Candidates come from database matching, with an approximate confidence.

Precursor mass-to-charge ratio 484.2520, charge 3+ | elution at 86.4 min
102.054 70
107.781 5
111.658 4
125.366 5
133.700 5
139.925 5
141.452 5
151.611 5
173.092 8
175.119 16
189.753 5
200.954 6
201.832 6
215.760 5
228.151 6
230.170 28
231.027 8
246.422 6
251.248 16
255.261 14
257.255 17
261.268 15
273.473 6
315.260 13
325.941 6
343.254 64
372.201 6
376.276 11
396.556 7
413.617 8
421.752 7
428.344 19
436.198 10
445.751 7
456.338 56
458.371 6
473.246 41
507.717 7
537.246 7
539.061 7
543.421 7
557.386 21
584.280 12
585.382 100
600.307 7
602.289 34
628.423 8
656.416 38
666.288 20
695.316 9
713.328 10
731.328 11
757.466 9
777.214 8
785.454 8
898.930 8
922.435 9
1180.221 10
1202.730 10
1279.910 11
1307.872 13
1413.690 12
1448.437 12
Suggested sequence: [TMT6plex]-LLEAEETNM[Oxidation]R (99%)
Chemical formula: C57[13C]4H104N15[15N]O22S
Theoretical neutral mass: 1449.7336 Da
Cleavages seen: 8 of 9
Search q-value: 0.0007
Measured neutral mass: 1449.734 Da
Fragment matches:
102.054,imm(E)
175.119,y1+
230.170,whole tag
315.260,a1+
343.254,b1+
372.201,y3-CH4SO+
428.344,a2+
436.198,y3+
456.338,b2+
473.246,y4-CH4SO+
537.246,y4+
557.386,a3+
585.382,b3+
602.289,y5-CH4SO+
628.423,a4+
656.416,b4+
666.288,y5+
731.328,y6-CH4SO+
757.466,a5+
785.454,b5+

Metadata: Origin (species): Mytilus galloprovincialis. Mediterranean mussels were exposed for 7 and 28 days to seawater (control), an acetone solvent control, or 10 µg/L of the flame retardant TDCPP, and their gill proteomes were compared. Gill protein pools from the six treatments were labelled with TMT 6-plex, with one pool per treatment in each of three multiplexed experiments. Each experiment was split into eight high-pH reversed-phase fractions. The peptides come from proteins digested with trypsin. For these measurements the instrument was LTQ Orbitrap Elite.